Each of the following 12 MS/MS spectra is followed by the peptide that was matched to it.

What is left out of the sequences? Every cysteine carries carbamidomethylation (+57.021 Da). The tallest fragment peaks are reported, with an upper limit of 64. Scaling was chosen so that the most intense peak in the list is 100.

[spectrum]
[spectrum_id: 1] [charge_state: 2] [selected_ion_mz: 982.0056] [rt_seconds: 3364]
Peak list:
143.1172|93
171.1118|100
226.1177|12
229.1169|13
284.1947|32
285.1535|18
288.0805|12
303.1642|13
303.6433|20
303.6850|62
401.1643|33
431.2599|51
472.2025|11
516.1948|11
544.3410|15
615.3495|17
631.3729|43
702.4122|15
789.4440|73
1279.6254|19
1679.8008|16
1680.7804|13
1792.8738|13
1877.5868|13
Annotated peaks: 143.1172 = a_2, 171.1118 = b_2, 229.1169 = LD internal, 284.1947 = b_3, 285.1535 = y_3-H2O, 288.0805 = DGD internal, 303.1642 = y_3, 401.1643 = LDGD internal, 431.2599 = y_4, 544.3410 = y_5, 631.3729 = y_6, 702.4122 = y_7, 789.4440 = y_8, 1679.8008 = y_16, 1792.8738 = y_17
Ranked matches:
- AVLDGDLDDFISASLKQGV: 0.90
Intensity explained: 75%; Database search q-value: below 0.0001

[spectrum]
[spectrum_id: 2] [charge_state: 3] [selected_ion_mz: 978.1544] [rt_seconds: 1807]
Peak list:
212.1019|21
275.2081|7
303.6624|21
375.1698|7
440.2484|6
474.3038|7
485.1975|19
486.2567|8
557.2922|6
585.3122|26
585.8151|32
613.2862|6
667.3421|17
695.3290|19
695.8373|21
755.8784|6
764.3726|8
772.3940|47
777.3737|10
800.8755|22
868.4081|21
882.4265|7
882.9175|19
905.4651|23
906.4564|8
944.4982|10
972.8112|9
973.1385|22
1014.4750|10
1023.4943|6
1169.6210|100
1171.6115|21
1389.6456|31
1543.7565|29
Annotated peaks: 212.1019 = PN internal, 275.2081 = y_2, 474.3038 = y_4, 485.1975 = PSAND internal, 486.2567 = b_4, 557.2922 = b_5, 585.3122 = y_10^2+, 585.8151 = y_10^2+ M+1, 695.3290 = b_13^2+, 772.3940 = y_13^2+, 777.3737 = b_7, 800.8755 = b_15^2+, 882.4265 = b_16^2+, 905.4651 = b_8, 944.4982 = y_8, 1014.4750 = y_18^2+, 1169.6210 = y_10, 1389.6456 = b_13, 1543.7565 = y_13
Ranked matches:
- KLEDAGYKPSANDPNYPQNLQDAQKK: 0.90
Intensity explained: 68%; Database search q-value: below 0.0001

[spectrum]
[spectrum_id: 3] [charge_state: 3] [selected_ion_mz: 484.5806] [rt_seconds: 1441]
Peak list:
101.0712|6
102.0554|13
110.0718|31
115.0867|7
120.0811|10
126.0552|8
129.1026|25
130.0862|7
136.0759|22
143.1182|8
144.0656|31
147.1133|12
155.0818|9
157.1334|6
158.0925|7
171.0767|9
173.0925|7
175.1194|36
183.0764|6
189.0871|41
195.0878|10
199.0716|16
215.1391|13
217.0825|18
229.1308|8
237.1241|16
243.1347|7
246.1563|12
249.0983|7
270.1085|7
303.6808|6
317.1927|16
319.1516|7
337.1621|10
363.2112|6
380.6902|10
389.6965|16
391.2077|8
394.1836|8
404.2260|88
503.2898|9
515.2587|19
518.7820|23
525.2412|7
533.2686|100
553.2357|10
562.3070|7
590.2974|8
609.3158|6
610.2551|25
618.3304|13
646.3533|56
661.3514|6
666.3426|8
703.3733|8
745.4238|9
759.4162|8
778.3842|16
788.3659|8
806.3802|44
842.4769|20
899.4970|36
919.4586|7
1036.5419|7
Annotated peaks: 101.0712 = immonium Q, 102.0554 = immonium E, 129.1026 = y_1-H2O, 130.0862 = y_1-NH3, 136.0759 = immonium Y, 147.1133 = y_1, 404.2260 = y_3, 515.2587 = y_4-H2O, 533.2686 = y_4, 646.3533 = y_5, 703.3733 = y_6, 778.3842 = a_7, 788.3659 = b_7-H2O, 806.3802 = b_7, 919.4586 = b_8
Ranked matches:
- TQAYERGIEWAK: 0.85
Intensity explained: 41%; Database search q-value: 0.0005

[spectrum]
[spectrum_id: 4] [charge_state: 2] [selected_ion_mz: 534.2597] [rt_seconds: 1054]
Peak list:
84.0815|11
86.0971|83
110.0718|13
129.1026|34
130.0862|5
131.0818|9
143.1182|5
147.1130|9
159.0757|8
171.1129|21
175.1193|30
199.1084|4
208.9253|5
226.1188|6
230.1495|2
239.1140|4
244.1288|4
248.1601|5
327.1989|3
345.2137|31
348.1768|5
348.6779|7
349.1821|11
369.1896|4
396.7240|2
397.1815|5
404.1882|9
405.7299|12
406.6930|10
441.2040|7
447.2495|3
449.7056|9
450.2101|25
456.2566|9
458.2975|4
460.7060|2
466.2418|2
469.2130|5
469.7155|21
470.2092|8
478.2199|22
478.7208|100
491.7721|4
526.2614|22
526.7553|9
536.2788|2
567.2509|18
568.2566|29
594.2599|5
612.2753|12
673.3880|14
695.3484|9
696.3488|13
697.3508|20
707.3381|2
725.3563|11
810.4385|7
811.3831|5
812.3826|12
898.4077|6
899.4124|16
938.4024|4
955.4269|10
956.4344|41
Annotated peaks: 84.0815 = immonium K-NH3, 86.0971 = immonium L/I, 143.1182 = a_2, 171.1129 = b_2, 175.1193 = y_1, 230.1495 = a_3, 348.1768 = y_5^2+, 397.1815 = y_6-NH3^2+, 404.1882 = y_3, 567.2509 = y_4, 695.3484 = y_5
Ranked matches:
- IGSDKYNDR: 0.99
Intensity explained: 23%; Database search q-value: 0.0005

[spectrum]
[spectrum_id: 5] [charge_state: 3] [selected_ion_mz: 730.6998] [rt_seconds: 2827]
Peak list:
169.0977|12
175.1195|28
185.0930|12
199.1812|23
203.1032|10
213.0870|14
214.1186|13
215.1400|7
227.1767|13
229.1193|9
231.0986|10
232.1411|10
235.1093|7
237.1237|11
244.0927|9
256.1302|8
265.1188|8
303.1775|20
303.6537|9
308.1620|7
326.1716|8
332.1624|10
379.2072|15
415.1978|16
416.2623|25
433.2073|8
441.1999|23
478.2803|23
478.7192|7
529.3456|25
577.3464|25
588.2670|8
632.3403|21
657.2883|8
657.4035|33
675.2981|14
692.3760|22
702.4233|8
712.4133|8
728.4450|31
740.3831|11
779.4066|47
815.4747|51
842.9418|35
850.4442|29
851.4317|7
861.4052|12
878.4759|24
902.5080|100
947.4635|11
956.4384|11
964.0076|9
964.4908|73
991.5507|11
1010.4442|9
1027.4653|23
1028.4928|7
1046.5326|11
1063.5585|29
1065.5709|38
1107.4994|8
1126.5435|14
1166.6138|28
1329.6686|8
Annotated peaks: 169.0977 = PA internal, 175.1195 = y_1, 185.0930 = SP internal, 199.1812 = LI-CO internal, 203.1032 = a_2, 213.0870 = b_2-H2O, 215.1400 = TL internal, 227.1767 = LI internal, 229.1193 = LD internal, 231.0986 = b_2, 235.1093 = FS internal, 237.1237 = YT-CO internal, 256.1302 = SPA internal, 265.1188 = YT internal, 303.1775 = y_2, 326.1716 = b_3-H2O, 332.1624 = FSP internal, 416.2623 = y_3, 433.2073 = PAYT internal, 441.1999 = b_4-H2O, 529.3456 = y_4, 588.2670 = b_5-H2O, 657.4035 = y_5, 675.2981 = b_6-H2O, 728.4450 = y_6, 740.3831 = y_13-H2O^2+, 815.4747 = y_7, 861.4052 = b_8, 902.5080 = y_8, 1065.5709 = y_9, 1107.4994 = b_10-H2O, 1166.6138 = y_10, 1329.6686 = y_11
Ranked matches:
- ETLDFSPAYTYSSAQLIQR: 0.99
Intensity explained: 53%; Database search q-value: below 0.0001

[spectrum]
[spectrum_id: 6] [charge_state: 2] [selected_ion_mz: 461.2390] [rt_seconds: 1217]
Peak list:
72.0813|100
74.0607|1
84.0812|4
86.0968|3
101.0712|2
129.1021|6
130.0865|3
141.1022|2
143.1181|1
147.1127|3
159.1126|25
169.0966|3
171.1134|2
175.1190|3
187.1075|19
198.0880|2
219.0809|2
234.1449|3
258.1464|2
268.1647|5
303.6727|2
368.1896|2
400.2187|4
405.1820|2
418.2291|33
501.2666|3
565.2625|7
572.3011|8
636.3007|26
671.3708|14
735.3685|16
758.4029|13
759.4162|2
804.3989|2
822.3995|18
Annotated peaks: 72.0813 = immonium V, 84.0812 = immonium K-NH3, 129.1021 = y_1-H2O, 130.0865 = y_1-NH3, 143.1181 = VA-CO internal, 147.1127 = y_1, 159.1126 = a_2, 169.0966 = b_2-H2O, 171.1134 = VA internal, 187.1075 = b_2, 219.0809 = AM(ox) internal, 234.1449 = y_2, 258.1464 = SVA internal, 268.1647 = b_3-H2O, 368.1896 = y_7^2+, 400.2187 = y_4-H2O, 405.1820 = SVAM(ox) internal, 418.2291 = y_4, 501.2666 = y_5-CH4SO, 565.2625 = y_5, 572.3011 = y_6-CH4SO, 636.3007 = y_6, 671.3708 = y_7-CH4SO, 735.3685 = y_7, 758.4029 = y_8-CH4SO, 804.3989 = y_8-H2O, 822.3995 = y_8
Ranked matches:
- VSVAM(ox)PSSK: 0.99
Intensity explained: 95%; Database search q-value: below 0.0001

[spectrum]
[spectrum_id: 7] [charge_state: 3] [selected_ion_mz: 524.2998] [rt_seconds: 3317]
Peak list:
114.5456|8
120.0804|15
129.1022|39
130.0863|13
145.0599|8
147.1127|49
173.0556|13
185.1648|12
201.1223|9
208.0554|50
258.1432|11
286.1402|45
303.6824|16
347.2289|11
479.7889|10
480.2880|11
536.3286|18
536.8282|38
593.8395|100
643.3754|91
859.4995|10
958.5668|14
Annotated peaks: 129.1022 = y_1-H2O, 130.0863 = y_1-NH3, 145.0599 = a_2, 147.1127 = y_1, 173.0556 = b_2, 201.1223 = SL internal, 258.1432 = a_3, 286.1402 = b_3, 347.2289 = y_3, 479.7889 = y_8^2+, 480.2880 = y_8^2+ M+1, 536.3286 = y_9^2+, 593.8395 = y_10^2+, 643.3754 = y_11^2+, 859.4995 = y_7, 958.5668 = y_8
Ranked matches:
- DGLVDIVNRLESLK: 0.99
Intensity explained: 77%; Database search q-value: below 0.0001

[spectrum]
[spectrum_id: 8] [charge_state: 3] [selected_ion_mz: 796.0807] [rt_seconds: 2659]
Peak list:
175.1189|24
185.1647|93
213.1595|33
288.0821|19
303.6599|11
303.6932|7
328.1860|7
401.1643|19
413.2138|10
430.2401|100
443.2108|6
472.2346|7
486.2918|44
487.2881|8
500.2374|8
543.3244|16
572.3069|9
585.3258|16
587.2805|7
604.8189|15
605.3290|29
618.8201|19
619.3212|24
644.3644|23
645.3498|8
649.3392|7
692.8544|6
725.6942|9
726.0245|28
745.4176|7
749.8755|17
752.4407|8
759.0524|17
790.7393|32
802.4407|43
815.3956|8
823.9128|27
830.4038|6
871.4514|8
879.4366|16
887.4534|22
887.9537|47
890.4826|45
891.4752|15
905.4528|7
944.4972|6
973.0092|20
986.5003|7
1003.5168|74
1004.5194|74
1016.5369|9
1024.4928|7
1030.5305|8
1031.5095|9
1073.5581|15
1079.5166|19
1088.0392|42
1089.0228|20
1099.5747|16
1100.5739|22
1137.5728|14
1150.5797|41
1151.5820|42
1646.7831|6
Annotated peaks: 175.1189 = y_1, 185.1647 = a_2, 213.1595 = b_2, 288.0821 = DDG internal, 328.1860 = b_3, 401.1643 = DDGI internal, 413.2138 = y_4-NH3, 430.2401 = y_4, 443.2108 = b_4, 500.2374 = b_5, 543.3244 = y_5, 618.8201 = b_12^2+, 619.3212 = b_12^2+ M+1, 644.3644 = y_6, 745.4176 = y_7, 802.4407 = y_8, 871.4514 = y_9-H2O, 887.4534 = y_17^2+, 986.5003 = y_10-NH3, 1003.5168 = y_10, 1004.5194 = y_10 M+1, 1099.5747 = b_11, 1100.5739 = b_11 M+1, 1150.5797 = y_11, 1151.5820 = y_11 M+1
Ranked matches:
- LVDDGIKGMLGHFNSGTTIPASR: 0.99
Intensity explained: 55%; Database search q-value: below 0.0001

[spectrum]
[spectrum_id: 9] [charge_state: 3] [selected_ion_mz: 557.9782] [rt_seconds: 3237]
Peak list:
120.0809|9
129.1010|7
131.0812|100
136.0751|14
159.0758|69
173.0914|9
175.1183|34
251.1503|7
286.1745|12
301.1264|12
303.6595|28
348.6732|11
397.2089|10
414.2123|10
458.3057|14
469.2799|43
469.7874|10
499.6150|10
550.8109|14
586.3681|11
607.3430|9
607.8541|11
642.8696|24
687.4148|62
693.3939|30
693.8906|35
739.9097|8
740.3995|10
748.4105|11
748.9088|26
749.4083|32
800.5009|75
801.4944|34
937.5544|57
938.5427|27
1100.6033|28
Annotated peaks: 131.0812 = a_2, 136.0751 = immonium Y, 159.0758 = b_2, 173.0914 = TA internal, 175.1183 = y_1, 251.1503 = HL internal, 286.1745 = TAL internal, 301.1264 = YH internal, 414.2123 = LYH internal, 458.3057 = y_4, 469.2799 = y_8^2+, 550.8109 = y_9^2+, 586.3681 = y_5, 642.8696 = y_11^2+, 687.4148 = y_6, 693.3939 = y_12^2+, 693.8906 = y_12^2+ M+1, 740.3995 = b_14-H2O^2+, 748.4105 = y_13-H2O^2+, 748.9088 = y_13-NH3^2+, 749.4083 = b_14^2+, 800.5009 = y_7, 937.5544 = y_8, 1100.6033 = y_9
Ranked matches:
- SAQTALYHLTQGLLR: 0.99
Intensity explained: 81%; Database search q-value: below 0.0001

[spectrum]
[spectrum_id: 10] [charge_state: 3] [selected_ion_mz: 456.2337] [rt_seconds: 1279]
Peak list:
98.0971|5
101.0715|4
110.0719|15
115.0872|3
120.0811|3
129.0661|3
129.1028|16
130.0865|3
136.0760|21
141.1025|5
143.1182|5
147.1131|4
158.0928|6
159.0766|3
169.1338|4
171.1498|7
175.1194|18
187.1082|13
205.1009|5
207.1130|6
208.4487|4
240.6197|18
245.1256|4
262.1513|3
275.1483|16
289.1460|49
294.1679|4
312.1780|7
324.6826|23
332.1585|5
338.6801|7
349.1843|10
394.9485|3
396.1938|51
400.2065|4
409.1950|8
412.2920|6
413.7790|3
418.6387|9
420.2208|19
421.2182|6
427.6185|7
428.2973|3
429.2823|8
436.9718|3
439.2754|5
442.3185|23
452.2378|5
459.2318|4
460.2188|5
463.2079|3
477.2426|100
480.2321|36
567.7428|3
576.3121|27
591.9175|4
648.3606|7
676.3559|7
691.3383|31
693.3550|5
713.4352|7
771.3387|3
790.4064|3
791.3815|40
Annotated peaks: 101.0715 = GA-CO internal, 110.0719 = immonium H, 129.0661 = GA internal, 158.0928 = y_1-NH3, 159.0766 = AS internal, 175.1194 = y_1, 205.1009 = b_3^2+, 240.6197 = b_4^2+, 245.1256 = y_2-NH3, 262.1513 = y_2, 289.1460 = b_5^2+, 294.1679 = b_2, 332.1585 = y_3-NH3, 338.6801 = b_6^2+, 349.1843 = y_3, 396.1938 = b_7^2+, 409.1950 = b_3, 420.2208 = y_4, 452.2378 = a_4, 459.2318 = y_5-H2O, 460.2188 = y_5-NH3, 463.2079 = b_4-NH3, 477.2426 = y_5, 480.2321 = b_4, 576.3121 = y_6, 648.3606 = a_6, 676.3559 = b_6, 691.3383 = y_7, 790.4064 = y_8, 791.3815 = b_7
Ranked matches:
- HRDAPVDVGASSR: 0.99
Intensity explained: 67%; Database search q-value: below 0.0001

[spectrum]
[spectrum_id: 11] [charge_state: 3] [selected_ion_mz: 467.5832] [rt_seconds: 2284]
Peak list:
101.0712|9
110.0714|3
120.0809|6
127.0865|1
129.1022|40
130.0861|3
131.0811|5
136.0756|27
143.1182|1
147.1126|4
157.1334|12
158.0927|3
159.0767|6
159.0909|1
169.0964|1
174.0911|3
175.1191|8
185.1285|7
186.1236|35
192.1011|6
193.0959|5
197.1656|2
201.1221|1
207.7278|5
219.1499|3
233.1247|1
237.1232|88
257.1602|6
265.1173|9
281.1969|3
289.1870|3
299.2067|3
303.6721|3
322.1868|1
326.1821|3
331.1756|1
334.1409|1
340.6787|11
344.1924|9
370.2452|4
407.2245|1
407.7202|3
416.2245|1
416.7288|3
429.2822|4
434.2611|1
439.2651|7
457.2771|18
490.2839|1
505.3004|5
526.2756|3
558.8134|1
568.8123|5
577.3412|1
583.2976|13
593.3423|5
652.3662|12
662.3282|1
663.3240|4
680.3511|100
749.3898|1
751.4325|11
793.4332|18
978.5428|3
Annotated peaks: 120.0809 = immonium F, 131.0811 = SA-CO internal, 136.0756 = immonium Y, 158.0927 = y_1-NH3, 159.0767 = SA internal, 175.1191 = y_1, 186.1236 = GK internal, 237.1232 = a_2, 257.1602 = AGK internal, 265.1173 = b_2, 299.2067 = GKI internal, 322.1868 = y_2, 334.1409 = b_3-H2O, 340.6787 = y_6^2+, 344.1924 = SAGK internal, 370.2452 = AGKI internal, 526.2756 = y_4, 568.8123 = y_11^2+, 583.2976 = y_5, 663.3240 = y_6-NH3, 680.3511 = y_6, 793.4332 = y_7, 978.5428 = y_9
Ranked matches:
- TYSAGKIPGGFFR: 0.99
Intensity explained: 65%; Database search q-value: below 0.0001

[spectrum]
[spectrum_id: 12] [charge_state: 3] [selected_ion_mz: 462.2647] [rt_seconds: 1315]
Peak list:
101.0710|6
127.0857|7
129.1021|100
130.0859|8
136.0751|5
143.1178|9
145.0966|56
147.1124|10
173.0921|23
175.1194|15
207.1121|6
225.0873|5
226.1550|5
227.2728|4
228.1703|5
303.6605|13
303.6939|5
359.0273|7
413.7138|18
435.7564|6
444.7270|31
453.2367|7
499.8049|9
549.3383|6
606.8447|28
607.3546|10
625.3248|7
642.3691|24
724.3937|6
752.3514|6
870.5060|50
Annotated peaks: 101.0710 = immonium Q, 129.1021 = y_1-H2O, 130.0859 = y_1-NH3, 145.0966 = a_2, 147.1124 = y_1, 173.0921 = b_2, 226.1550 = KP internal, 228.1703 = y_2-H2O, 435.7564 = y_8^2+, 499.8049 = y_9^2+, 549.3383 = y_10^2+, 642.3691 = y_12^2+, 870.5060 = y_8
Ranked matches:
- TADVKPKQEAAVK: 0.99
Intensity explained: 62%; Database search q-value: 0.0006

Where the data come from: The sample was obtained from Burkholderia sp. H5.7(2011). Recorded for this sample: strain: SRS-46; genome: SAMN08567954; material: cells; treatment: uranyl nitrate; dose: 1000 µM uranium; time: 1 day; medium: 4 M medium with 0.04% yeast extract. The protease used was trypsin. Run on Q Exactive.